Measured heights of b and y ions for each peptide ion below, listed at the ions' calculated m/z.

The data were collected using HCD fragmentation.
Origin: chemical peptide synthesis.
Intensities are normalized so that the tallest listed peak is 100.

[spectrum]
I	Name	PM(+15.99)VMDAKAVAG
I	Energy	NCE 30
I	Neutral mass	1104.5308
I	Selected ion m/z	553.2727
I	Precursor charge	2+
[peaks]
[245.10, 100] = b2
[430.70, 85] = b8 2+
[480.24, 57] = b9 2+
[344.16, 39] = b3
[590.23, 31] = b5
[861.45, 31] = y9
[147.08, 25] = y2
[661.27, 25] = b6
[762.38, 21] = y8
[860.40, 20] = b8
[789.36, 18] = b7
[395.19, 13] = b7 2+
[475.20, 13] = b4
[631.34, 13] = y7
[246.14, 11] = y3
[515.76, 11] = b10 2+
[1008.49, 10] = y10
[445.28, 8] = y5
[959.47, 8] = b9
[223.14, 7] = y5 2+
[504.75, 7] = y10 2+
[316.17, 5] = y7 2+
[317.18, 5] = y4

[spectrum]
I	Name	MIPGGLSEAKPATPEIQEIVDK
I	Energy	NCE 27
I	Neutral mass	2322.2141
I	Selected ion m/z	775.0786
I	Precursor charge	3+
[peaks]
[1040.05, 100] = y20 2+
[535.79, 30] = y9 2+
[1070.57, 25] = y9
[245.13, 23] = b2
[740.38, 20] = b15 2+
[991.53, 20] = y19 2+
[877.96, 18] = y16 2+
[1339.71, 18] = y12
[670.36, 15] = y12 2+
[963.01, 10] = y18 2+
[262.14, 8] = y2
[731.39, 8] = y6
[147.11, 5] = y1
[361.21, 5] = y3
[586.31, 5] = y10 2+
[769.92, 5] = y14 2+
[834.45, 5] = y15 2+
[844.48, 5] = y7
[474.29, 3] = y4
[603.33, 3] = y5
[734.41, 3] = y13 2+
[934.50, 3] = y17 2+
[1031.55, 3] = b20 2+

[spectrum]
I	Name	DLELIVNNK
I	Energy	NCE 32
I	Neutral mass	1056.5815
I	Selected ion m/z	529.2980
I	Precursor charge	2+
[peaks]
[474.27, 100] = y4
[229.12, 88] = b2
[358.16, 88] = b3
[587.35, 72] = y5
[700.44, 72] = y6
[375.20, 64] = y3
[829.48, 62] = y7
[261.16, 27] = y2
[471.24, 24] = b4
[147.11, 8] = y1
[683.40, 8] = b6
[294.18, 5] = y5 2+
[584.33, 5] = b5

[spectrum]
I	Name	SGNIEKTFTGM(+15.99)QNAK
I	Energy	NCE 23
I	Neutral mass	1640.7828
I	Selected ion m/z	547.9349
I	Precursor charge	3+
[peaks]
[635.81, 100] = y11 2+
[692.35, 60] = y12 2+
[749.37, 44] = y13 2+
[664.31, 43] = y6
[765.36, 35] = y7
[259.10, 31] = b3
[383.18, 22] = y7 2+
[571.29, 20] = y10 2+
[145.06, 16] = b2
[730.37, 14] = b7
[777.88, 14] = y14 2+
[372.19, 11] = b4
[877.44, 11] = b8
[332.66, 8] = y6 2+
[607.29, 8] = y5
[147.11, 7] = y1
[460.25, 7] = y4
[748.35, 6] = b14 2+
[456.72, 5] = y8 2+
[1013.47, 4] = y9
[912.42, 3] = y8
[304.15, 2] = y5 2+
[489.75, 2] = b9 2+
[507.24, 2] = y9 2+
[518.26, 2] = b10 2+
[629.33, 2] = b6

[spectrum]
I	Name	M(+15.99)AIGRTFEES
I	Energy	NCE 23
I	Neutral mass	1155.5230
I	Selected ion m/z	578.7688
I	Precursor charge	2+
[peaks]
[526.25, 100] = b9 2+
[825.37, 61] = y7
[938.46, 46] = y8
[922.45, 43] = b8
[332.16, 38] = b3
[219.08, 35] = b2
[461.73, 26] = b8 2+
[793.40, 16] = b7
[235.09, 13] = y2
[1051.49, 7] = b9
[106.05, 6] = y1
[646.33, 6] = b6
[1009.49, 6] = y9
[364.14, 5] = y3
[768.35, 5] = y6
[511.20, 3] = y4
[545.29, 3] = b5
[397.20, 2] = b7 2+

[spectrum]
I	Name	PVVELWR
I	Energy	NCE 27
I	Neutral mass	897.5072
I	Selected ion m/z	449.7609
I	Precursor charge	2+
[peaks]
[702.39, 100] = y5
[197.13, 36] = b2
[801.46, 29] = y6
[603.32, 25] = y4
[474.28, 10] = y3
[296.20, 5] = b3
[175.12, 3] = y1
[361.20, 3] = y2
[425.24, 3] = b4
[538.32, 1] = b5

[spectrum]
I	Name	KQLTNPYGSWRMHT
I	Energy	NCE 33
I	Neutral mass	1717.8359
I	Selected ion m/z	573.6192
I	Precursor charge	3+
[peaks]
[585.34, 100] = b5
[874.40, 81] = y7
[567.76, 51] = y9 2+
[120.07, 41] = y1
[731.87, 17] = b12 2+
[1134.51, 17] = y9
[257.12, 15] = y2
[817.38, 14] = y6
[1037.46, 14] = y8
[730.35, 12] = y5
[257.16, 10] = b2
[544.27, 10] = y4
[624.78, 10] = y10 2+
[370.24, 8] = b3
[471.29, 8] = b4
[437.70, 7] = y7 2+
[519.23, 7] = y8 2+
[666.35, 7] = b11 2+
[675.31, 7] = y11 2+
[682.39, 7] = b6
[129.07, 5] = y2 2+
[388.16, 5] = y3
[293.17, 3] = b5 2+
[341.70, 3] = b6 2+
[409.19, 3] = y6 2+
[795.88, 3] = y13 2+
[365.68, 2] = y5 2+